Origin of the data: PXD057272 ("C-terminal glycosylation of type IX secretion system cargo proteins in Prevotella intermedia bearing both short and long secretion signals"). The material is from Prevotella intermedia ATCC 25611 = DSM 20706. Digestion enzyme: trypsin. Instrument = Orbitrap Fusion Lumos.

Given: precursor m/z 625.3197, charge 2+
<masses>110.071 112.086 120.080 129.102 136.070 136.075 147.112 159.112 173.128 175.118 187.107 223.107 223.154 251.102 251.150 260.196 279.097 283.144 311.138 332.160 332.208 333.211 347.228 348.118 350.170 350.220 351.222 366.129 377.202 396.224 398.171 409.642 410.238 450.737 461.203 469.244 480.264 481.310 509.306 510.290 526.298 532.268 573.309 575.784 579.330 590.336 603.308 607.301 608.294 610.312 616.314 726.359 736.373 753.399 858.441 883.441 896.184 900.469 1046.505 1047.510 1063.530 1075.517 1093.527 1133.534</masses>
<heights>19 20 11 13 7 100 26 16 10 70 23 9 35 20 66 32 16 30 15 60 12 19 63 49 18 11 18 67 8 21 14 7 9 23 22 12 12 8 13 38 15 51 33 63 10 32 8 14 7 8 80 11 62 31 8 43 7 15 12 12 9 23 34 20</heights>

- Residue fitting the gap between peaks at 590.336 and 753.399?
  The step is 163.063; tyrosine (Y) has residue mass 163.063 and matches it.

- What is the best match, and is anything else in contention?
  VSYFYSATRR (confident)

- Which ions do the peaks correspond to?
  imm. Y 136.075, precursor-H2O²⁺ 616.314, y1 175.118, y9²⁺ 575.784, y6-NH3 736.373, b3-H2O 332.160, y8²⁺ 532.268, y7-NH3 883.441, y5-NH3 573.309, y5 590.336, y6 753.399, int. YF-CO 283.144, b9 1075.517, b2 187.107, y7²⁺ 450.737, imm. R-NH3 112.086, int. SY 251.102, y9-NH3 1133.534, b3 350.170, a2 159.112, y7 900.469, int. YF 311.138, int. SYF 398.171, y8-NH3 M+1 1047.510, y8-NH3 1046.505, imm. F 120.080, int. SY-CO 223.107, y8 1063.530, y6²⁺ 377.202

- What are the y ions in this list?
  y1, y5, y6, y7, y8 and y9.

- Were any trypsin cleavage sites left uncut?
  1 missed, following R9.

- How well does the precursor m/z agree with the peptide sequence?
  The m/z calculates to 625.3198, so the error is -0.2 ppm.